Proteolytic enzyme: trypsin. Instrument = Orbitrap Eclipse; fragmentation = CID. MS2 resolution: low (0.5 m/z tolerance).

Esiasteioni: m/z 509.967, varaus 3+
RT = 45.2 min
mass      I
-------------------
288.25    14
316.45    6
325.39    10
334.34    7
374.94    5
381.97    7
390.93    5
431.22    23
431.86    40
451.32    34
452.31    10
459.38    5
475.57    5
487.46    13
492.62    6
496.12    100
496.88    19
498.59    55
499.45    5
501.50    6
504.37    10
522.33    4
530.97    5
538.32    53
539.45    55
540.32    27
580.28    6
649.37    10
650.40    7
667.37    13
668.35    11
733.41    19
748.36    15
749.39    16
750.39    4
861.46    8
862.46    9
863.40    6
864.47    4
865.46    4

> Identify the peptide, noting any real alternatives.
[+304.2071]-IESNLESK[+304.2071], very strong

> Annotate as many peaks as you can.
- y3(2+), 334.34
- y4(2+), 390.93
- b5(2+), 431.22
- y1, 451.32
- y1 13C, 452.31
- b6(2+), 496.12
- y2, 538.32
- b7(2+), 539.45
- y3-H2O, 649.37
- y3, 667.37
- b4, 748.36
- b5, 861.46

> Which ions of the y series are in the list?
y1, y2, y3 and y4.